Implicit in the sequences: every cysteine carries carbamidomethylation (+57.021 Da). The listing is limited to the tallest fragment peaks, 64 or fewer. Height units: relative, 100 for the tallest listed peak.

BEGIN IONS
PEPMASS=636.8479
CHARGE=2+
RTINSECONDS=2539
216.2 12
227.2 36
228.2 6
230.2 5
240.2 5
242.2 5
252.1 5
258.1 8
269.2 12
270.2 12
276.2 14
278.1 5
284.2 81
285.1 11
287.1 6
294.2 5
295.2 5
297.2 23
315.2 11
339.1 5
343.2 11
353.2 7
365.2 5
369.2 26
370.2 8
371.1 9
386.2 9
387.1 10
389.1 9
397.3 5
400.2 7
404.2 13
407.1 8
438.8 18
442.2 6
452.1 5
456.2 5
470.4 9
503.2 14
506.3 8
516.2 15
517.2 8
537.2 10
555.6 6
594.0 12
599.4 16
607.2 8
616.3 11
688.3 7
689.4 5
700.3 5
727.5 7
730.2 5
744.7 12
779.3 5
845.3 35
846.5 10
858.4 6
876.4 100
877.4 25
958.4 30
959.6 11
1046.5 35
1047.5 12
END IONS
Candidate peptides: {"IIGLPGDTVEMK": "99%"}
PTMs: none | Calculated mass: 1271.6795 Da | Error: +1.4 ppm | Explained intensity: 45% | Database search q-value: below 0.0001 | Order not shown by the fragments: G6-D7, M11-K12
Labelled peaks: 278.1 is y2 +MK | 407.1 is y3 +E | 506.3 is y4 +V | 607.2 is y5 +T | 779.3 is y7 +GD | 876.4 is y8 +P | 438.8 is y8(2+) | 1046.5 is y10 +GL | 227.2 is b2 +II | 284.2 is b3 +G | 397.3 is b4 +L | 389.1 is y3-H2O | 858.4 is y8-H2O | 369.2 is a4 | 877.4 is y8+i | 1047.5 is y10+i

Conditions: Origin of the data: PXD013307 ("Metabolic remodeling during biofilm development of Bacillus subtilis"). The sample analysed here came from Bacillus subtilis subsp. subtilis NCIB 3610 = ATCC 6051 = DSM 10. Recorded for this sample: strain: NCIB 3610; material: pellicle biofilm cells; time: 28 h. Protein digestion was performed with trypsin. Fragmented using HCD. Fragment masses are of low resolution, good to about 0.5 m/z.